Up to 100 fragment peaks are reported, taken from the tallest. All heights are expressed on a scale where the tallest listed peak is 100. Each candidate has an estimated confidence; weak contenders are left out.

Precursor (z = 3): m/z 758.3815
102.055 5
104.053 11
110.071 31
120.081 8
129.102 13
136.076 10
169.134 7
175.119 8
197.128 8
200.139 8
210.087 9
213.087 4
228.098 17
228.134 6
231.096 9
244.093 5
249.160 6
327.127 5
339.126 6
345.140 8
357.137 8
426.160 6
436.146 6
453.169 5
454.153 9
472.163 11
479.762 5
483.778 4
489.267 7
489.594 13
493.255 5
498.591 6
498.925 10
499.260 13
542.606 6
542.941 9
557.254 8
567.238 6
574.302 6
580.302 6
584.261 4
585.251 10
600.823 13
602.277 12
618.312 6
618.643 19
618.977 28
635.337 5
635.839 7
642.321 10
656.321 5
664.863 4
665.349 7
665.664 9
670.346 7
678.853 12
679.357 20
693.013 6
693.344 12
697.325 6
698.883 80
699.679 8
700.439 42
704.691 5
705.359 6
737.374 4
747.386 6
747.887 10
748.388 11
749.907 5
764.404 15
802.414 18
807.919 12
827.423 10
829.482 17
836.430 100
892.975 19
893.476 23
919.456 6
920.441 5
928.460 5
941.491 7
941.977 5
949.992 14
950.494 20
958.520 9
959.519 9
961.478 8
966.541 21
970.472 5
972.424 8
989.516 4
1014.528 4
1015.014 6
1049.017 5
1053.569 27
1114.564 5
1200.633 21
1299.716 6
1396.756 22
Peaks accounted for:
175.12 → y1 +R
700.44 → y6
829.48 → y7 +E
966.54 → y8 +H
483.78 → y8(2+)
1053.57 → y9 +S
1200.63 → y10 +F
600.82 → y10(2+)
1299.72 → y11 +V
1396.76 → y12 +P
698.88 → y12(2+)
764.40 → y13(2+) +M
807.92 → y14(2+) +S
836.43 → y15(2+) +G
892.98 → y16(2+) +I
949.99 → y17(2+) +N
1014.53 → y18(2+) +E
602.28 → b6
827.42 → y15-H2O(2+)
941.49 → y17-NH3(2+)
228.10 → b3-H2O
357.14 → b4-H2O
472.16 → b5-NH3
584.26 → b6-H2O
585.25 → b6-NH3
169.13 → int(PV-CO)
197.13 → int(PV)
200.14 → int(NI-CO)
213.09 → int(TE-H2O)
228.13 → int(NI)
231.10 → int(TE)
244.09 → int(EN)
345.14 → int(TEN)
102.06 → immonium E
104.05 → immonium M
110.07 → immonium H
120.08 → immonium F
893.48 → y16(2+) iso1
950.49 → y17(2+) iso1
Candidates:
- GSTENIGSMPVFSHEPLTITR (firm, 99%)
Modifications: none
Formula: C98H157N27O33S
Calculated monoisotopic mass: 2272.1158 Da
Precursor mass error: +3.0 ppm
Bond coverage: 14 of 20
From protein: Uncharacterized protein (Amuc_0826, B2UQC4)
Protein positions: 202-222
Protein's organism: Akkermansia muciniphila
Neutral mass: 2272.123 Da
Order not shown by the fragments: G1-T3, P16-T20

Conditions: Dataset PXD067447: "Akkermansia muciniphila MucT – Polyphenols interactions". Sample organism: Akkermansia muciniphila ATCC BAA-835. Experimental condition: strain: MucT (ATCC BAA-835); material: cells; medium: basal medium; treatment: vehicle control; time: 12 h. The protein sample was treated with trypsin for digestion. The mass spectrometer used was Orbitrap Exploris 480, with HCD as the fragmentation method.